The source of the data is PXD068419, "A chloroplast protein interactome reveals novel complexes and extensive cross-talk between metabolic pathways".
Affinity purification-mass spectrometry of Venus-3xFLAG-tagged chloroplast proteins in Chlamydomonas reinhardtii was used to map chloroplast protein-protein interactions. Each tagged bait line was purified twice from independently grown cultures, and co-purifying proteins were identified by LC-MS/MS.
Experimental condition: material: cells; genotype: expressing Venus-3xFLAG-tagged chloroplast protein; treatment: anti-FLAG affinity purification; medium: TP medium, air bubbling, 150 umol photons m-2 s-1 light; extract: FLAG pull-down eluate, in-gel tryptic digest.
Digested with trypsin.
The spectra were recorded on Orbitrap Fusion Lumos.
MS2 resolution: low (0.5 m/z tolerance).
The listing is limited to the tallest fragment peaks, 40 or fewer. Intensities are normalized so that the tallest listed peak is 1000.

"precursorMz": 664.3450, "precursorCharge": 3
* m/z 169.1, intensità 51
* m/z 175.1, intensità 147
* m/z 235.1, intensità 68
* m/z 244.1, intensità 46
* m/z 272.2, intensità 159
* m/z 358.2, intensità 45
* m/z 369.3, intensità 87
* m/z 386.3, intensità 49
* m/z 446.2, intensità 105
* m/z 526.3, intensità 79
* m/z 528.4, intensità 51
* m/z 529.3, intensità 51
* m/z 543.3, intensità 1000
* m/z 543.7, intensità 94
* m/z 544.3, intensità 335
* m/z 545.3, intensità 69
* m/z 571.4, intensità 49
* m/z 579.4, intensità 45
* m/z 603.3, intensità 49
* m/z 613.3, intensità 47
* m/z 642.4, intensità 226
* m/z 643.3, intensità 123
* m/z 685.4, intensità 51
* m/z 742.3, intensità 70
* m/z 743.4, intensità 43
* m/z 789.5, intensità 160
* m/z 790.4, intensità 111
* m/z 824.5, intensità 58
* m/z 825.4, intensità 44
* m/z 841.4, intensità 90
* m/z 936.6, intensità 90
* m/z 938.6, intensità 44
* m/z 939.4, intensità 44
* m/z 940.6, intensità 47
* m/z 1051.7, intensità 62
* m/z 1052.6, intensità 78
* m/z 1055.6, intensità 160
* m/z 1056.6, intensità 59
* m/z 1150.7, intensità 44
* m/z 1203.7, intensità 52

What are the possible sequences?
- LDKVDNGVVDFFVPAAER: 0.99

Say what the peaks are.
175.1 y1; 446.2 y4; 543.3 y5; 272.2 y5^2+; 642.4 y6; 789.5 y7; 936.6 y8; 1051.7 y9; 1150.7 y10; 939.4 y17^2+; 571.4 b5; 685.4 b6; 742.3 b7; 841.4 b8; 940.6 b9; 1055.6 b10; 528.4 b10^2+; 358.2 y3-NH3; 824.5 b8-NH3; 643.3 y6 13C; 743.4 b7 13C; 1056.6 b10 13C

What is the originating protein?
RNA helicase (CHLRE_17g727700v5, A0A2K3CQR4), residues 482 to 499.

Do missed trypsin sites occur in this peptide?
1: after K3.

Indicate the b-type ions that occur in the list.
b5, b6, b7, b8, b9 and b10.